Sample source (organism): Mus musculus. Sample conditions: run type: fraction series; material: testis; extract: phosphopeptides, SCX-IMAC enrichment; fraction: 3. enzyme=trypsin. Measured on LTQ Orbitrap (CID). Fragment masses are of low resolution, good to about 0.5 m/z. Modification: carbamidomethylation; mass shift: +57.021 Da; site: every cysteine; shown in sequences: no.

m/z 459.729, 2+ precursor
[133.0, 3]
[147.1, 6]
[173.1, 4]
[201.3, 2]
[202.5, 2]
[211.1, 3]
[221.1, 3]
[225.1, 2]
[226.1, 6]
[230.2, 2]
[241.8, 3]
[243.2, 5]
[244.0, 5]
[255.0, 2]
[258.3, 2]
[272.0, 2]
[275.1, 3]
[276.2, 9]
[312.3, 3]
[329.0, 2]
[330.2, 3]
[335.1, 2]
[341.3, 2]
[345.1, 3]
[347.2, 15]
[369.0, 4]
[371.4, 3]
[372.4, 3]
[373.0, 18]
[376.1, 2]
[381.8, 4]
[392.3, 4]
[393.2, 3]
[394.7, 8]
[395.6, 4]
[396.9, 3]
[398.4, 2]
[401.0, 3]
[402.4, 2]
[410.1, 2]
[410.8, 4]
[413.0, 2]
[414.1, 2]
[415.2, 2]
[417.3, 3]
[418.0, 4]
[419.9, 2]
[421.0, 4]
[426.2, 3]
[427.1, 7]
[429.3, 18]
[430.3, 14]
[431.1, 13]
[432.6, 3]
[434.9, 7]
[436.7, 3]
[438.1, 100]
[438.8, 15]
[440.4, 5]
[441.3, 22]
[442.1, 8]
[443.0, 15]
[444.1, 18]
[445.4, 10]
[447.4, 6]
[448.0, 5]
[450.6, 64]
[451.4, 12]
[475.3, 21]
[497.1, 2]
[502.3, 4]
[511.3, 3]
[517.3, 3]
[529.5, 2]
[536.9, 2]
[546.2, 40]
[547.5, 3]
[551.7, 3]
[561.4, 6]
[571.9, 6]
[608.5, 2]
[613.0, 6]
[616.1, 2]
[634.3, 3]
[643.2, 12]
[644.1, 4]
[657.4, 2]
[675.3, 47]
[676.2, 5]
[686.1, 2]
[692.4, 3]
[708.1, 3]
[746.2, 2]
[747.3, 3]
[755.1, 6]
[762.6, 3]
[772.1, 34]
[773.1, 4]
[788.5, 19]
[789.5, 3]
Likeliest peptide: [Carbamyl]-SLEAQAEK (high, 90%)
Chemical formula: C37H63N11O16 | Share of listed intensity explained: 42% | Bond coverage: 7 of 7 | Order not fixed by the main ion series: none
Annotation: 147.1 (y1), 276.2 (y2), 347.2 (y3), 475.3 (y4), 546.2 (y5), 675.3 (y6), 788.5 (y7), 373.0 (b3), 444.1 (b4), 643.2 (b6), 772.1 (b7), 226.1 (b2-H2O), 426.2 (b4-H2O), 345.1 (a3), 450.6 (precursor-H2O^2), 644.1 (b6 isotope), 676.2 (y6 isotope), 773.1 (b7 isotope), 789.5 (y7 isotope)